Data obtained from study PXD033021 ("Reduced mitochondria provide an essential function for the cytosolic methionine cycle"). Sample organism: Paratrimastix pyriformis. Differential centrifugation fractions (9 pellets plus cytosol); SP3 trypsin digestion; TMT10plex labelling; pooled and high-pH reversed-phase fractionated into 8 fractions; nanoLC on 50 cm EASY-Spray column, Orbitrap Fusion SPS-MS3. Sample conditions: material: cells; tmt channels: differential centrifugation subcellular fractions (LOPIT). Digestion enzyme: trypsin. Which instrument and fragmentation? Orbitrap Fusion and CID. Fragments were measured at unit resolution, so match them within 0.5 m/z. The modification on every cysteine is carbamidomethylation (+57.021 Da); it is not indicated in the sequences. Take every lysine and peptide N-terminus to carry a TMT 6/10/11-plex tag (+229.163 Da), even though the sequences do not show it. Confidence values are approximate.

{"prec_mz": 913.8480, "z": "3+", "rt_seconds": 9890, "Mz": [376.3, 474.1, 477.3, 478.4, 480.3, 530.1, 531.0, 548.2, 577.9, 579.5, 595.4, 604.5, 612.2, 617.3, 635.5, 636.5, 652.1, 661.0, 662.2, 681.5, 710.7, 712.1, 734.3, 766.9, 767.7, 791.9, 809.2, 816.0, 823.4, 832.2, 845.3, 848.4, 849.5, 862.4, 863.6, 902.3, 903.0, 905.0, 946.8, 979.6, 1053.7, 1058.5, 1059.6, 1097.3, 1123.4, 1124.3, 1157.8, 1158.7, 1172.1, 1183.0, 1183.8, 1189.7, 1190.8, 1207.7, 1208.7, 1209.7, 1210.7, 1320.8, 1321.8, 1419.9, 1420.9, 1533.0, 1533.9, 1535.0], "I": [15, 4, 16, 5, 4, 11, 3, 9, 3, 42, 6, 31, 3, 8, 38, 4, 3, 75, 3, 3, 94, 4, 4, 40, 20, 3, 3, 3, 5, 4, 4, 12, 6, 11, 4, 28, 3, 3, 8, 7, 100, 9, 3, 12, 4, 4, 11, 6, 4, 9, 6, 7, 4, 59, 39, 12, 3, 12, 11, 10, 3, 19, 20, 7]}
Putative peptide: APLTSYPVVYVLPMMNVSATK (prob. 0.99)
Formula: C121[13C]8H209N25[15N]2O33S2 | Backbone bonds with an ion: 10 of 20 | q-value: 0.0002 | Protein: leucine--tRNA ligase (PAPYR_1880, A0ABQ8URH5) | Protein positions: 398-418 | Observed mass: 2738.522 Da | Residues whose order the peaks leave open: A1-Y6, P7-V8, Y10-L12, P13-M14, N16-V17
Ions assigned: 376.3: y1; 477.3: y2; 548.2: y3; 635.5: y4; 848.4: y6; 979.6: y7; 1207.7: y9; 604.5: y9^2; 862.4: b6; 530.1: b8^2; 1157.8: b9; 579.5: b9^2; 1533.0: b12; 766.9: b12^2; 946.8: b15^2; 1183.0: b20^2; 1189.7: y9-18; 681.5: b5-18; 661.0: y10^2 or b10^2; 710.7: y11^2 or b11^2; 1320.8: y10 or b10; 1419.9: y11 or b11; 478.4: y2 13C; 636.5: y4 13C; 849.5: y6 13C; 863.6: b6 13C; 1158.7: b9 13C; 1190.8: y9-18 13C; 1208.7: y9 13C; 1533.9: b12 13C